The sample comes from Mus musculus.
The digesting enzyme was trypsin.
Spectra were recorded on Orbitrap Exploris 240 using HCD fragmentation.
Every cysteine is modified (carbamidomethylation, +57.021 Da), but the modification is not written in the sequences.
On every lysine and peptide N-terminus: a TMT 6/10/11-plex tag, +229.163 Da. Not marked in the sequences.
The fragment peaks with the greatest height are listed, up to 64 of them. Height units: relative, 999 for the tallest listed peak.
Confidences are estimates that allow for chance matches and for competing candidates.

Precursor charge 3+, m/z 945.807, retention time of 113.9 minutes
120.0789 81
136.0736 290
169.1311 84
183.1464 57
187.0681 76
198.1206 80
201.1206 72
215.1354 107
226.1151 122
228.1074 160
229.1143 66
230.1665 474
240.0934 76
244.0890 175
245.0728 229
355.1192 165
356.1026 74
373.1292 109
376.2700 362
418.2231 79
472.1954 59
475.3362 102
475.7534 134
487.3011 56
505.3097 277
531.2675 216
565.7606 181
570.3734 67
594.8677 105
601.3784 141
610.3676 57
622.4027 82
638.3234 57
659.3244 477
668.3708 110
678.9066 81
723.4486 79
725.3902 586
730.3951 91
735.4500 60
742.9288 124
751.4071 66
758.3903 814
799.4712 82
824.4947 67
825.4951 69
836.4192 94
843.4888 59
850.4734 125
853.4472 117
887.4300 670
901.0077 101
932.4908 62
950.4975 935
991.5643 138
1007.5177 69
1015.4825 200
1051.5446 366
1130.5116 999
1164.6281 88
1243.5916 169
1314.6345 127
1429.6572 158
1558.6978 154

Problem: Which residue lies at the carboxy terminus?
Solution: Lysine, i.e. K.

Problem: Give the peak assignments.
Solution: 376.2700: y1 +K; 505.3097: y2 +E; 668.3708: y3 +Y; 725.3902: y4 +G; 853.4472: y5 +Q; 950.4975: y6 +P; 475.7534: y6++; 1051.5446: y7 +T; 1164.6281: y8 +I; 531.2675: b2 +WD; 659.3244: b3 +Q; 758.3903: b4 +V; 887.4300: b5 +E; 1015.4825: b6 +Q; 1130.5116: b7 +D; 1243.5916: b8 +L; 1314.6345: b9 +A; 1429.6572: b10 +D; 1558.6978: b11 +E; 487.3011: y2-H2O; 836.4192: y5-NH3; 418.2231: y5-H2O++; 932.4908: y6-H2O; 730.3951: a4; 187.0681: int(AD); 198.1206: int(PQ-CO); 201.1206: int(VE-CO); 215.1354: int(IT); 226.1151: int(PQ); 229.1143: int(VE); 244.0890: int(DQ); 245.0728: int(DE); 355.1192: int(EQD-H2O); 373.1292: int(EQD); 472.1954: int(DQVE); 136.0736: imm. Y; 230.1665: whole tag

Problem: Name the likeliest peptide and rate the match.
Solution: WDQVEQDLADELITPQGYEK
Confidence: 0.99

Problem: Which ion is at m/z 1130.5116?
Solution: At m/z 1130.5116 the ion is b7, which denotes the first 7 residues (WDQVEQD), charge 1+.

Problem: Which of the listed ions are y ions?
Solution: y1, y2, y3, y4, y5, y6, y7 and y8.

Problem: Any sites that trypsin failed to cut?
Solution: Missed cleavages: none.